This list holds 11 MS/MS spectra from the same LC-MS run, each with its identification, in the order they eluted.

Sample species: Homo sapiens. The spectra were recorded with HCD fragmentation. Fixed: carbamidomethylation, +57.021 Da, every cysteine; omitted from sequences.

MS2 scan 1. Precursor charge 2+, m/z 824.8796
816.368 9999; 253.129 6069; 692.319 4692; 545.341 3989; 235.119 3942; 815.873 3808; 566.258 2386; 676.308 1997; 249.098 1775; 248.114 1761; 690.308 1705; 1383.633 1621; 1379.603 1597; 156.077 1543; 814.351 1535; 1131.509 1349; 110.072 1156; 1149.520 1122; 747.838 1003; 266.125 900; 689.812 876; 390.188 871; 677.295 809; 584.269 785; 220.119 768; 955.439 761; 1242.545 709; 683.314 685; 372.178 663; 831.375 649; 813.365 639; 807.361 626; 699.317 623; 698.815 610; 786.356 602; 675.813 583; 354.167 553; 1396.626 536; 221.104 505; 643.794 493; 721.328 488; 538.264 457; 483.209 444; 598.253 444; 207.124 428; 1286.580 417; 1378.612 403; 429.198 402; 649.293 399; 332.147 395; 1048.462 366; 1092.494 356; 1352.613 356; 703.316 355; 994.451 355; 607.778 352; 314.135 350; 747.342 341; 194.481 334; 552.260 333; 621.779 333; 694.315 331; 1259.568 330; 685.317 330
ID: QHPHGHHPHGHHPH [0.99]
Share of listed intensity explained: 80% | Bonds covered: 11 of 13 | Protein match: Histidine-rich glycoprotein (HRG, P04196) | Neutral mass: 1647.745 Da
Peaks accounted for: 110.072 Imm-H, 156.077 y1+, 235.119 y2-H2O+, 248.114 b2-H2O+, 249.098 b2-NH3+, 253.129 y2+, 266.125 b2+, 332.147 int HGH, 372.178 y3-H2O+, 390.188 y3+, 429.198 int HPHG, 483.209 b4-NH3+, 566.258 int PHGHH, 584.269 y5+, 621.779 b11-NH3++, 643.794 y11++, 676.308 b6-H2O+, 677.295 b6-NH3+, 689.812 b12-H2O++, 690.308 b12-NH3++, 692.319 y12++, 694.315 b6+, 698.815 b12++, 699.317 b12++ M+1, 721.328 y6+, 747.342 b13++, 813.365 b7-H2O+, 814.351 b7-NH3+, 815.873 parent-H2O++, 816.368 parent-NH3++, 831.375 b7+, 955.439 y8+, 1048.462 b9-NH3+, 1092.494 y9+, 1149.520 y10+, 1242.545 b11-NH3+, 1259.568 b11+, 1286.580 y11+, 1378.612 b12-H2O+, 1379.603 b12-NH3+, 1383.633 y12+, 1396.626 b12+

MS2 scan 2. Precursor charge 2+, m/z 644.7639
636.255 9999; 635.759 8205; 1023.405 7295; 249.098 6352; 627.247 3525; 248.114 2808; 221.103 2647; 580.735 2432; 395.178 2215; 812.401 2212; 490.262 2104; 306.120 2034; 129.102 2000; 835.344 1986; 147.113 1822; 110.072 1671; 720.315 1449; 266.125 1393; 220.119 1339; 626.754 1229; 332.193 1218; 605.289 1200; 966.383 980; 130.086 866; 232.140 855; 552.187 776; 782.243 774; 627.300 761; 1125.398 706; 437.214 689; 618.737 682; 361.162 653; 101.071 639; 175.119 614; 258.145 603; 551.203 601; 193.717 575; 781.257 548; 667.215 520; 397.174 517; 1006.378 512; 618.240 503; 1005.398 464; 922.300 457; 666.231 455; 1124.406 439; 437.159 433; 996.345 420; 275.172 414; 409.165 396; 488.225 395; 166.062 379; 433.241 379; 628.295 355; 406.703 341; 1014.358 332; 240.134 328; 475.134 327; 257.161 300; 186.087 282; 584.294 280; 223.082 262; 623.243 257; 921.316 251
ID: QHGMDDDGTGQK [0.99]
Share of listed intensity explained: 74% | Bonds covered: 11 of 11 | Protein match: Gelsolin (GSN, P06396) | Neutral mass: 1287.513 Da
Peaks accounted for: 101.071 a1+, 110.072 Imm-H, 129.102 y1-H2O+, 130.086 y1-NH3+, 147.113 y1+, 186.087 int GQ, 248.114 b2-H2O+, 249.098 b2-NH3+, 257.161 y2-H2O+, 258.145 y2-NH3+, 266.125 b2+, 275.172 y2+, 306.120 b3-NH3+, 332.193 y3+, 433.241 y4+, 437.159 b4-NH3+, 490.262 y5+, 551.203 b5-H2O+, 552.187 b5-NH3+, 580.735 y11++, 605.289 y6+, 635.759 parent-H2O++, 636.255 parent-NH3++, 666.231 b6-H2O+, 667.215 b6-NH3+, 720.315 y7+, 781.257 b7-H2O+, 782.243 b7-NH3+, 835.344 y8+, 966.383 y9+, 996.345 b10-H2O+, 1005.398 y10-H2O+, 1006.378 y10-NH3+, 1014.358 b10+, 1023.405 y10+, 1124.406 b11-H2O+, 1125.398 b11-NH3+

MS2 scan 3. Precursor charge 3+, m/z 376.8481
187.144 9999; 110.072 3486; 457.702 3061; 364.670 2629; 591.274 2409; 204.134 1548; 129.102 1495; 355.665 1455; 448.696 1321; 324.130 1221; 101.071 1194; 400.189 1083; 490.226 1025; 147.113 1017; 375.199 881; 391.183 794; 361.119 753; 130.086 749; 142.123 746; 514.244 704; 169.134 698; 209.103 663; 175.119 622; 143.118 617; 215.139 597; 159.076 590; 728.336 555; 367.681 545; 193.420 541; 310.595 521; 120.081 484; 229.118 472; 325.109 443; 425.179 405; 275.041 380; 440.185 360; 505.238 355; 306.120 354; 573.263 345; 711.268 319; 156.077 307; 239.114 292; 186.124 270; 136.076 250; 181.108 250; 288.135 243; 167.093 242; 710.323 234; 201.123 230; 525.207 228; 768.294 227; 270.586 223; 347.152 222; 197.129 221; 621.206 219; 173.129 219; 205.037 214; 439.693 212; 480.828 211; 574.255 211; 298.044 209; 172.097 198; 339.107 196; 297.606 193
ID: TIDAHTN[Deamidated]GNGK [0.90]; TIDAHTNGN[Deamidated]GK [0.10]
Too few site-determining ions to place the modification firmly.
Share of listed intensity explained: 75% | Bonds covered: 9 of 10 | Protein match: Apolipoprotein B-100 (APOB, P04114) | Neutral mass: 1127.522 Da
Peaks accounted for under the best match: 110.072 Imm-H, 129.102 y1-H2O+, 130.086 y1-NH3+, 147.113 y1+, 181.108 int AH-CO, 186.124 y2-H2O+, 187.144 a2+, 197.129 b2-H2O+, 201.123 int ID-CO, 204.134 y2+, 209.103 int AH, 215.139 b2+, 229.118 int ID, 239.114 int HT, 324.130 int DAH, 355.665 y7-H2O++, 364.670 y7++, 375.199 y4+, 391.183 y8-H2O++, 400.189 y8++, 425.179 int DAHT, 448.696 y9-H2O++, 457.702 y9++, 490.226 y5+, 505.238 y10-H2O++, 514.244 y10++, 573.263 y6-H2O+, 591.274 y6+, 710.323 y7-H2O+, 728.336 y7+

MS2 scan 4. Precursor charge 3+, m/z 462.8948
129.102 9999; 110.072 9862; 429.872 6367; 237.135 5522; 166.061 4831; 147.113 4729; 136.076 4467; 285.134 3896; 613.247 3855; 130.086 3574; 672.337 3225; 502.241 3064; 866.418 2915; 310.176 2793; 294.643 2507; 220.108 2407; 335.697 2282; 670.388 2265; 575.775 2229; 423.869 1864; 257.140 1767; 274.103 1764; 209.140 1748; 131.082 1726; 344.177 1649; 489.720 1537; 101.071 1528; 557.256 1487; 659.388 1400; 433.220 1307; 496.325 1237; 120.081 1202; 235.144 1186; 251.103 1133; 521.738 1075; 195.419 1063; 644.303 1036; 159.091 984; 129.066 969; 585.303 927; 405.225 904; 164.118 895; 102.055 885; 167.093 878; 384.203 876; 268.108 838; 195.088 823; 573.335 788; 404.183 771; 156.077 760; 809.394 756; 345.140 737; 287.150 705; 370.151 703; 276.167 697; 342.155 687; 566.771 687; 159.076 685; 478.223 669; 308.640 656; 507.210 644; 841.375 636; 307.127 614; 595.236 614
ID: VHFHGHSFQYK [0.99]
Share of listed intensity explained: 54% | Bonds covered: 9 of 10 | Protein match: Ceruloplasmin (CP, P00450) | Neutral mass: 1385.663 Da
Peaks accounted for: 101.071 Imm-Q, 110.072 Imm-H, 120.081 Imm-F, 129.102 y1-H2O+, 130.086 y1-NH3+, 136.076 Imm-Y, 147.113 y1+, 209.140 a2+, 237.135 b2+, 310.176 y2+, 342.155 int FHG, 384.203 b3+, 429.872 y10+++, 502.241 y8++, 566.771 y9-H2O++, 575.775 y9++, 585.303 y4+, 644.303 y10++, 672.337 y5+, 809.394 y6+, 866.418 y7+

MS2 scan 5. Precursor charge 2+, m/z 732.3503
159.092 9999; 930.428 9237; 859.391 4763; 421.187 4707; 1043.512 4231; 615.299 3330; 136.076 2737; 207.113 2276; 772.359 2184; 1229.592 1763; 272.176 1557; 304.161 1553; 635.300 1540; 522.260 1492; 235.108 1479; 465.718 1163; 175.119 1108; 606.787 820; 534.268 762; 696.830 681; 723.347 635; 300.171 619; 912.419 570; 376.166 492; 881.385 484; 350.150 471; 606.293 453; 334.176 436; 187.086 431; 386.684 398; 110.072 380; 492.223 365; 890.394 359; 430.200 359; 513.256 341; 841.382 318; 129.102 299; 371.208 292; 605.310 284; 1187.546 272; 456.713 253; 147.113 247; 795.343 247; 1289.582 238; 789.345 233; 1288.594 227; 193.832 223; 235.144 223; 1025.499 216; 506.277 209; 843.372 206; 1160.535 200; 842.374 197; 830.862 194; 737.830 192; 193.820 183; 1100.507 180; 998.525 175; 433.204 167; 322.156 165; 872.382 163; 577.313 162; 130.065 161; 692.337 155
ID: AYWIASHTTEER [0.99]
Share of listed intensity explained: 77% | Bonds covered: 10 of 11 | Neutral mass: 1462.686 Da
Peaks accounted for: 110.072 Imm-H, 136.076 Imm-Y, 159.092 Imm-W, 175.119 y1+, 207.113 a2+, 235.108 b2+, 272.176 int WI-CO, 300.171 int WI, 304.161 y2+, 322.156 int YW-CO, 350.150 int YW, 371.208 int WIA, 386.684 y6++, 421.187 b3+, 430.200 y7++, 433.204 y3+, 465.718 y8++, 506.277 a4+, 513.256 y9-H2O++, 522.260 y9++, 534.268 b4+, 577.313 a5+, 605.310 b5+, 606.293 y10-H2O++, 606.787 y10-NH3++, 615.299 y10++, 635.300 y5+, 692.337 b6+, 696.830 y11++, 723.347 parent-H2O++, 772.359 y6+, 841.382 y7-H2O+, 859.391 y7+, 1025.499 y9-H2O+, 1043.512 y9+, 1160.535 b10+, 1229.592 y10+, 1289.582 b11+

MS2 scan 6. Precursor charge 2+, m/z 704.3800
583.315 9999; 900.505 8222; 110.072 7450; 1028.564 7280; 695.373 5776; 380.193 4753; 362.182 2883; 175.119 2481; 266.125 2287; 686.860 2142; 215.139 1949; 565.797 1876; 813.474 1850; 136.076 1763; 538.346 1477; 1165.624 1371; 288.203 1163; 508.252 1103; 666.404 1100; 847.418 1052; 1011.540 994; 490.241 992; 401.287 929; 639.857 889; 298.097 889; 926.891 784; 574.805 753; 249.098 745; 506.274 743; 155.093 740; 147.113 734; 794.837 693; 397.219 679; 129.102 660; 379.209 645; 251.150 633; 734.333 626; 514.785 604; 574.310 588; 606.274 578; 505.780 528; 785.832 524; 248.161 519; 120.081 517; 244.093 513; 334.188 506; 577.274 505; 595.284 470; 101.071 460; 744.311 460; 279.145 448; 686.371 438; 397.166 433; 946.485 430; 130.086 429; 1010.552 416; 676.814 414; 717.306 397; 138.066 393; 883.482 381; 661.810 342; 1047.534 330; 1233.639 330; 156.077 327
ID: EIHQSFQHLLR [0.99]
Share of listed intensity explained: 78% | Bonds covered: 10 of 10 | Protein match: Alpha-1-antichymotrypsin (SERPINA3, P01011) | Neutral mass: 1406.745 Da
Peaks accounted for: 101.071 Imm-Q, 110.072 Imm-H, 120.081 Imm-F, 175.119 y1+, 215.139 a2+, 251.150 int IH, 266.125 int HQ, 288.203 y2+, 362.182 b3-H2O+, 379.209 int IHQ, 380.193 b3+, 401.287 y3+, 490.241 b4-H2O+, 505.780 y8-H2O++, 506.274 y8-NH3++, 508.252 b4+, 514.785 y8++, 538.346 y4+, 574.310 y9-H2O++, 574.805 y9-NH3++, 577.274 b5-H2O+, 583.315 y9++, 595.284 b5+, 639.857 y10++, 666.404 y5+, 695.373 parent-H2O++, 813.474 y6+, 883.482 y7-NH3+, 900.505 y7+, 1010.552 y8-H2O+, 1011.540 y8-NH3+, 1028.564 y8+, 1165.624 y9+, 1233.639 b10+

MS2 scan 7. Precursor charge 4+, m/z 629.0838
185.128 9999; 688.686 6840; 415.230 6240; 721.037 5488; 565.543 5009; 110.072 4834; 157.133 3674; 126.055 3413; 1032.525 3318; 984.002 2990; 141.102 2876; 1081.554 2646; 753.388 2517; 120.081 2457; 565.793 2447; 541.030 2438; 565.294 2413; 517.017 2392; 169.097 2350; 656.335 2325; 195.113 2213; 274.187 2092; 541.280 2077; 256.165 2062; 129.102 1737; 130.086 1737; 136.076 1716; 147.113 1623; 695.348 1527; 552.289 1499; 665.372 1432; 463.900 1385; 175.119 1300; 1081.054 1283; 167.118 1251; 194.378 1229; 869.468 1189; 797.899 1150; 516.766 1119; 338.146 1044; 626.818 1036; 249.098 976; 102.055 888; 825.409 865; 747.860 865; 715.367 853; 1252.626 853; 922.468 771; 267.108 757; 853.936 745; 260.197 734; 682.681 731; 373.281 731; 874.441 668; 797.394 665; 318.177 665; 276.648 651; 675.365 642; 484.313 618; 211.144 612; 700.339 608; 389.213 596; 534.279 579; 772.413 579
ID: LAAPPPPVLMHHGESSQVLHPGNK [0.99]
Share of listed intensity explained: 73% | Bonds covered: 13 of 23 | Protein match: Alpha-1B-glycoprotein (A1BG, P04217) | Neutral mass: 2512.306 Da
Peaks accounted for: 102.055 Imm-E, 110.072 Imm-H, 129.102 y1-H2O+, 130.086 y1-NH3+, 141.102 int AP-CO, 147.113 y1+, 157.133 a2+, 167.118 b2-H2O+, 169.097 int AP, 185.128 b2+, 195.113 int PP, 256.165 b3+, 276.648 y5++, 318.177 y3+, 415.230 y4+, 463.900 y13+++, 541.280 b16+++, 552.289 y5+, 565.294 y21++++, 565.543 y21++++ M+1, 565.793 y21++++ M+2, 626.818 y12++, 656.335 y18+++, 665.372 y6+, 675.365 int PPVLMH, 688.686 y19+++, 695.348 y13++, 715.367 b14-H2O++, 721.037 y20+++, 753.388 y21+++, 984.002 y18++, 1032.525 y19++, 1081.054 y20++, 1081.554 y20++ M+1, 1252.626 y12+

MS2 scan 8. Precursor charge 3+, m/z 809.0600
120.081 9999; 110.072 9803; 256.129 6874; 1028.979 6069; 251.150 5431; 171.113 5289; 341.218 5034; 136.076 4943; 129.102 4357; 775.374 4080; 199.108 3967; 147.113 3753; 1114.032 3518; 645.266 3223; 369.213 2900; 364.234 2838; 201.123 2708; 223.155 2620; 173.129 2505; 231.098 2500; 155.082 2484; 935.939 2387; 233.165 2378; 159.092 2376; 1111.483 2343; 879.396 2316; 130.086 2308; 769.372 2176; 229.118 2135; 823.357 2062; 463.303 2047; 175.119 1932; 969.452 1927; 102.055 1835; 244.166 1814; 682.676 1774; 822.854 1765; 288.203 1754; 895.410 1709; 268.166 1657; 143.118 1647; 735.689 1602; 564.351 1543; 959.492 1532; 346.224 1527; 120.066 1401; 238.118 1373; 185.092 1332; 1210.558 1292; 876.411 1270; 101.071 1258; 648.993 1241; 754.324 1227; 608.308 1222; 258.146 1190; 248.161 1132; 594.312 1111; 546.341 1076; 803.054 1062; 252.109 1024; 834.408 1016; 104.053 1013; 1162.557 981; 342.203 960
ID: TPGIWLLHCHVTDHIHAGMET [0.99]
Share of listed intensity explained: 62% | Bonds covered: 14 of 20 | Protein match: Ceruloplasmin (CP, P00450) | Neutral mass: 2424.158 Da
Peaks accounted for: 102.055 y1-H2O+, 104.053 Imm-M, 110.072 Imm-H, 120.066 y1+, 155.082 int PG, 159.092 Imm-W, 171.113 a2+, 173.129 int VT-CO, 199.108 b2+, 201.123 int VT, 223.155 int LH-CO, 231.098 y2-H2O+, 238.118 b3-H2O+, 251.150 int LH, 256.129 b3+, 268.166 int PGI, 341.218 a4+, 364.234 int LLH, 369.213 b4+, 608.308 b10++, 645.266 y6+, 754.324 y13++, 775.374 y20+++, 803.054 parent-H2O+++, 822.854 y14++, 823.357 y14++ M+1, 834.408 b14++, 879.396 y15++, 895.410 y8+, 935.939 y16++, 1028.979 y17++, 1111.483 y10+, 1114.032 y19++, 1162.557 y20++, 1210.558 y11+

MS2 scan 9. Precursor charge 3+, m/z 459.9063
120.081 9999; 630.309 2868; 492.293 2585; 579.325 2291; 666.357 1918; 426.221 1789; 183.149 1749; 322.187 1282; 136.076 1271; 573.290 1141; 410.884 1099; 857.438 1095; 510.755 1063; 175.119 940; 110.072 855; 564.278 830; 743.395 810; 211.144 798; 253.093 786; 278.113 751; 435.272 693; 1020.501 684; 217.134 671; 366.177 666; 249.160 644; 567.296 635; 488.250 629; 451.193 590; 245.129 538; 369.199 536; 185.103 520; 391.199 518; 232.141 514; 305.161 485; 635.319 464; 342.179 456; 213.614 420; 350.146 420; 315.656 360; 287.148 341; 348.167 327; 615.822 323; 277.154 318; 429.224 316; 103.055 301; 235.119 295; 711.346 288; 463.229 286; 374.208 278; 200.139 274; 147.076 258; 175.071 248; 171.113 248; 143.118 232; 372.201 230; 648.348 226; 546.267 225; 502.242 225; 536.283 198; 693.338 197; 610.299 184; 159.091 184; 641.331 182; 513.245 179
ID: FPLYNLGFGHNV [0.90]
Share of listed intensity explained: 55% | Bonds covered: 9 of 11 | Protein match: Inter-alpha-trypsin inhibitor heavy chain H1 (ITIH1, P19827) | Neutral mass: 1376.697 Da
Peaks accounted for: 110.072 Imm-H, 120.081 Imm-F, 136.076 Imm-Y, 143.118 int LG-CO, 171.113 int LG, 185.103 y3++, 213.614 y4++, 217.134 a2+, 245.129 b2+, 287.148 y5++, 315.656 y6++, 369.199 y3+, 372.201 y7++, 391.199 int LYN, 410.884 y11+++, 426.221 y4+, 429.224 y8++, 502.242 y9-NH3++, 510.755 y9++, 567.296 y10++, 573.290 y5+, 615.822 y11++, 630.309 y6+, 635.319 b5+, 743.395 y7+, 857.438 y8+, 1020.501 y9+

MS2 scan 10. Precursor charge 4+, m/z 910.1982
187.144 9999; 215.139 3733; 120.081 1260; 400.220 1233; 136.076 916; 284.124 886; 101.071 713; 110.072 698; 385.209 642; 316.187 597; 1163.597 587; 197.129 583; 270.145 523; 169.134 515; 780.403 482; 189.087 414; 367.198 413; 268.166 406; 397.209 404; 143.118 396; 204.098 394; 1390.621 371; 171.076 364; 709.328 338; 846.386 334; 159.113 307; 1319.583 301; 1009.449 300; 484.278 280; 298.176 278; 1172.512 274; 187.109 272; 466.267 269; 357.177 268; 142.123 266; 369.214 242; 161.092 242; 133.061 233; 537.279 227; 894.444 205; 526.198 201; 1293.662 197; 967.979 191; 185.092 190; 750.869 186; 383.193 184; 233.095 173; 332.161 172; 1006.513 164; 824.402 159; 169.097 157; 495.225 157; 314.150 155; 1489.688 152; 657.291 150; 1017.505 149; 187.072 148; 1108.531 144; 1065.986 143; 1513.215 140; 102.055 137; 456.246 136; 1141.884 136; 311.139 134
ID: TLTSVSVFVDHHLAPSFYFVAFYYHGDHPVAN [0.90]
Share of listed intensity explained: 77% | Bonds covered: 14 of 31 | Neutral mass: 3636.764 Da
Peaks accounted for: 110.072 Imm-H, 120.081 Imm-F, 133.061 y1+, 136.076 Imm-Y, 159.113 int SV-CO, 161.092 int TS-CO, 169.097 int AP, 171.076 int TS-H2O, 185.092 int PS, 187.072 y2-NH3+, 187.109 int SV, 187.144 a2+, 189.087 int TS, 197.129 b2-H2O+, 204.098 y2+, 215.139 b2+, 268.166 int PVA, 298.176 b3-H2O+, 311.139 int FY, 314.150 int PSF-H2O, 316.187 b3+, 332.161 int PSF, 369.214 int LAPS, 383.193 y4-NH3+, 385.209 b4-H2O+, 400.220 y4+, 484.278 b5-H2O+, 495.225 int PSFY, 537.279 y5+, 709.328 y7+, 846.386 y8+, 1009.449 y9+, 1065.986 y18++, 1141.884 y30+++, 1172.512 y10+, 1319.583 y11+, 1390.621 y12+, 1489.688 y13+

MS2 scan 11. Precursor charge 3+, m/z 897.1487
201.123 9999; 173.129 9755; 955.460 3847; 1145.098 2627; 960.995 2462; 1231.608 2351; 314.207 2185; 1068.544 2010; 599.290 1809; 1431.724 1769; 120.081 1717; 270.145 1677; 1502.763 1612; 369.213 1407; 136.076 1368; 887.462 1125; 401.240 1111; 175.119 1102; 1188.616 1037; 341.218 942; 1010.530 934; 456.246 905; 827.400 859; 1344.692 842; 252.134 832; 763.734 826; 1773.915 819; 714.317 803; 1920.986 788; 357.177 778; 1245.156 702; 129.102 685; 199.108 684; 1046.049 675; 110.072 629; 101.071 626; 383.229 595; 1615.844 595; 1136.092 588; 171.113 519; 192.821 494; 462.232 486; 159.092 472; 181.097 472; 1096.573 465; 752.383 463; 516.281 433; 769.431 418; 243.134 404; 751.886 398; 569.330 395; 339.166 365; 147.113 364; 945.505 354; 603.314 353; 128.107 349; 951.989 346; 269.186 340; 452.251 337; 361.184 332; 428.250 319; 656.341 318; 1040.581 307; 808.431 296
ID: TVLSPTAVFGTLASLYLGALDHTADR [0.99]
Share of listed intensity explained: 87% | Bonds covered: 21 of 25 | Protein match: Angiotensinogen (AGT, P01019) | Neutral mass: 2688.424 Da
Peaks accounted for: 110.072 Imm-H, 120.081 Imm-F, 136.076 Imm-Y, 171.113 int AV, 173.129 a2+, 175.119 y1+, 181.097 y3++, 199.108 int PT, 201.123 b2+, 252.134 int PTA-H2O, 270.145 int PTA, 314.207 b3+, 357.177 int SPTA, 361.184 y3+, 369.213 int PTAV, 383.229 b4-H2O+, 401.240 b4+, 462.232 y4+, 516.281 int PTAVF, 599.290 y5+, 714.317 y6+, 751.886 y14++, 752.383 y14++ M+1, 808.431 y15++, 827.400 y7+, 887.462 y17++, 951.989 y18-H2O++, 955.460 y9+, 960.995 y18++, 1010.530 y19++, 1046.049 y20++, 1068.544 y10+, 1096.573 y21++, 1136.092 y22-H2O++, 1145.098 y22++, 1188.616 y23++, 1231.608 y11+, 1245.156 y24++, 1344.692 y12+, 1431.724 y13+, 1502.763 y14+, 1615.844 y15+, 1773.915 y17+, 1920.986 y18+